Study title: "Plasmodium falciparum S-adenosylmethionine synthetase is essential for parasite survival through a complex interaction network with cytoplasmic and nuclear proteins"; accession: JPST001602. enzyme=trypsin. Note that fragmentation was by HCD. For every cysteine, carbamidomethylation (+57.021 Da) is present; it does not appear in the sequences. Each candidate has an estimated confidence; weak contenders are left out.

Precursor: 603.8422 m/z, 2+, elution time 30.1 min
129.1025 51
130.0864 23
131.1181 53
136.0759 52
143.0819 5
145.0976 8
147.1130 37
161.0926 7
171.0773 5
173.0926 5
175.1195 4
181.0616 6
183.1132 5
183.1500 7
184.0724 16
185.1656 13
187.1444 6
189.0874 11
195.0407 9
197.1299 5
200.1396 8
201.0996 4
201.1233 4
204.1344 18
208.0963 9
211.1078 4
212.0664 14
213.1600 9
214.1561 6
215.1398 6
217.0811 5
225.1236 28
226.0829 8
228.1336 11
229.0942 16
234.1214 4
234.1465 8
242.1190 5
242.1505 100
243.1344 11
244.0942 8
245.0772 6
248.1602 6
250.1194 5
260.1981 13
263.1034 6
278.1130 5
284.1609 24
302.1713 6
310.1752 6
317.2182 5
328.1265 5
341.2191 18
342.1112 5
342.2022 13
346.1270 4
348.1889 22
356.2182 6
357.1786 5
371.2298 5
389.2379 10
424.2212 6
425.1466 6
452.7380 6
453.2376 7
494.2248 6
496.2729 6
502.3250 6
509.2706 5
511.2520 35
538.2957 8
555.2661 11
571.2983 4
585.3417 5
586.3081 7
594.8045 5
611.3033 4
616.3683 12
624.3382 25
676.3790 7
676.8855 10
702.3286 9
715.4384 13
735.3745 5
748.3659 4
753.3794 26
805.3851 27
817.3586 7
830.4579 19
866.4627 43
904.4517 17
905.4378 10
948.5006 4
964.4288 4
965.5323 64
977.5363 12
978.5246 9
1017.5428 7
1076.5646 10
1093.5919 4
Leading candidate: LQVLEIYNSK
Posterior probability: 0.99
Other contenders: none found
PTMs: none | Mass error: +3.5 ppm | Explained intensity: 52% | Backbone bonds with an ion: 9 of 9 | Measured neutral mass: 1205.670 Da
Peak identities: 147.1130 [y(1)], 234.1465 [y(2)], 348.1889 [y(3)], 511.2520 [y(4)], 624.3382 [y(5)], 753.3794 [y(6)], 866.4627 [y(7)], 965.5323 [y(8)], 1093.5919 [y(9)], 242.1505 [b(2)], 341.2191 [b(3)], 129.1025 [y(1)-H2O], 130.0864 [y(1)-NH3], 494.2248 [y(4)-NH3], 735.3745 [y(6)-H2O], 948.5006 [y(8)-NH3], 1076.5646 [y(9)-NH3], 538.2957 [y(9)-H2O++], 225.1236 [b(2)-NH3], 214.1561 [a(2)], 185.1656 [int(VL-CO)], 200.1396 [int(QV-CO)], 213.1600 [int(VL)], 215.1398 [int(LE-CO)], 228.1336 [int(QV)], 243.1344 [int(LE)], 250.1194 [int(YN-CO)], 278.1130 [int(YN)], 342.2022 [int(VLE)], 356.2182 [int(LEI)], 136.0759 [Imm-Y]
Another precursor seems to contribute: ENFDFMNYK, 2+, precursor 604.26. Ions: 244.0942 [b(2)], 310.1752 [y(2)], 424.2212 [y(3)], 702.3286 [y(5)], 817.3586 [y(6)], 964.4288 [y(7)]